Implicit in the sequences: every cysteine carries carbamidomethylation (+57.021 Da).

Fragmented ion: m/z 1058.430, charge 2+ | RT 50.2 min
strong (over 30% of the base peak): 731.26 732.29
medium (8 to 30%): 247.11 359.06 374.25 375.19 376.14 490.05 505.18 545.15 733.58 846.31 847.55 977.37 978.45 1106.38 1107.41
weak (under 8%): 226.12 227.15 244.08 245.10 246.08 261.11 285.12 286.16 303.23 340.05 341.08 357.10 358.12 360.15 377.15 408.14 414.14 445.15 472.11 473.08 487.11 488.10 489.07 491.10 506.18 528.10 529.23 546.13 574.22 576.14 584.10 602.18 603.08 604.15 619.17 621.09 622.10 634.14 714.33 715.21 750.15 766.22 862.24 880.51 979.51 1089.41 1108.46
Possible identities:
  MDENMEFLEMDPEMAQR 99%
Calculated monoisotopic mass: 2114.8417 Da | Intensity explained: 64% | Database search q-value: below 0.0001 | Protein: Vegetative protein 296 (sufC, P80866) | Protein's organism: Bacillus subtilis | Measured neutral mass: 2114.845 Da | Stretches of unproven order: M1-D2, F7-L8, Q16-R17
Identified fragments: 303.23 is y2, 374.25 is y3, 505.18 is y4, 634.14 is y5, 731.26 is y6, 846.31 is y7, 977.37 is y8, 1106.38 is y9, 247.11 is b2, 376.14 is b3, 490.05 is b4, 621.09 is b5, 750.15 is b6, 285.12 is y2-H2O, 357.10 is y3-NH3, 487.11 is y4-H2O, 714.33 is y6-NH3, 1089.41 is y9-NH3, 358.12 is b3-H2O, 359.06 is b3-NH3, 472.11 is b4-H2O, 473.08 is b4-NH3, 604.15 is b5-NH3, 360.15 is b3-NH3 isotope, 377.15 is b3 isotope, 491.10 is b4 isotope, 506.18 is y4 isotope, 732.29 is y6 isotope

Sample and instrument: Derived from Bacillus subtilis subsp. subtilis NCIB 3610 = ATCC 6051 = DSM 10. Conditions of this sample: strain: NCIB 3610; material: pellicle biofilm cells; time: 28 h. Protein digestion was performed with trypsin. Fragmentation type: HCD. Expect fragment mass errors of up to 0.5 m/z.